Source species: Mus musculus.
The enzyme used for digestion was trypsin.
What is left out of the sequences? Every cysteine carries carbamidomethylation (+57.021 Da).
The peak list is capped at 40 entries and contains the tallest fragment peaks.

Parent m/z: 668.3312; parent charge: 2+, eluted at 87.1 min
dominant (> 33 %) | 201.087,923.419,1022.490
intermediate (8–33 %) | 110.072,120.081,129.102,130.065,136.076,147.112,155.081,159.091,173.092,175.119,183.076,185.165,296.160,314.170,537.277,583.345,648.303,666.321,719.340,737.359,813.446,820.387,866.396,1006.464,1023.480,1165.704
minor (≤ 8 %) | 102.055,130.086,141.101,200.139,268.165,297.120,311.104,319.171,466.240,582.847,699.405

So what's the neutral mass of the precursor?
A neutral mass of 1334.648 Da follows from (m/z − 1.00728) × 2.

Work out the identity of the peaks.
y1 +R (175.119), y3 +SG (319.171), y4 +F (466.240), y5 +A (537.277), y6 +E (666.321), y7 +A (737.359), y8 +Q(deam) (866.396), y9 +G (923.419), y10 +V (1022.490), b2 +EA (201.087), b3 +L (314.170), y6-H2O (648.303), y7-H2O (719.340), b2-H2O (183.076), b3-H2O (296.160), a1 (102.055), a2 (173.092), imm. F (120.081)

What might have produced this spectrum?
EALVGQ(deam)AEAFSGR - very high